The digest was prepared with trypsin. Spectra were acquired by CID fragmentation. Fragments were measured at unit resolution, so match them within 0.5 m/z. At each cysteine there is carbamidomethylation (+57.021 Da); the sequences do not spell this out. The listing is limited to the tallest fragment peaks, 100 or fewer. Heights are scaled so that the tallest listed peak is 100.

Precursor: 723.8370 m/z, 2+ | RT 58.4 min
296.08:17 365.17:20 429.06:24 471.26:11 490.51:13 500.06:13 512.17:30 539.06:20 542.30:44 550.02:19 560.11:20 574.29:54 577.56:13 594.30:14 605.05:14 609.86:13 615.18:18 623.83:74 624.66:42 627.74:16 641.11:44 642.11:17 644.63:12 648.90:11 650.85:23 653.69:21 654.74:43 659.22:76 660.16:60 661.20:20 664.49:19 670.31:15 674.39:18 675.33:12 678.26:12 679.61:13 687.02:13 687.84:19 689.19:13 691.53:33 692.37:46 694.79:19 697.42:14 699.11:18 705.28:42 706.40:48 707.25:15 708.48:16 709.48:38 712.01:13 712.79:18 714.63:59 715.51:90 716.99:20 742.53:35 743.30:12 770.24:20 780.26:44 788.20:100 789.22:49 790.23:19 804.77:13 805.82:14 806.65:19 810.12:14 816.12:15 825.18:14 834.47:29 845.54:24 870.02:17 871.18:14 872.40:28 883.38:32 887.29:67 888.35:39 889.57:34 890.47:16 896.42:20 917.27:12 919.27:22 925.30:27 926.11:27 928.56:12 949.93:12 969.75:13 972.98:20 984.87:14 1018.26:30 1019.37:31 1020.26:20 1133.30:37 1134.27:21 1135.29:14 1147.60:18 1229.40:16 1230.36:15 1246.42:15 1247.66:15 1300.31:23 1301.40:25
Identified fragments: {"788.20": "y6", "659.22": "y5 or b6", "623.83": "y10^2", "887.29": "y7", "714.63": "p-H2O^2", "789.22": "y6+i", "888.35": "y7+i", "1133.30": "y9", "512.17": "y4", "1018.26": "y8", "429.06": "b4", "1134.27": "y9+i", "365.17": "y3", "560.11": "b5", "770.24": "b7-H2O or y6-H2O", "674.39": "y11^2", "296.08": "b3-H2O", "1229.40": "b10", "1246.42": "y10", "1230.36": "b10+i", "917.27": "b8-H2O"}
Top candidate: VTIDMVEM(+15.99)M(+15.99)FAK
Match probability: 99%
Not ruled out: none
Calculated monoisotopic mass: 1445.6604 Da
Error: -0.7 ppm
Bond coverage: 9 of 11
Measured neutral mass: 1445.659 Da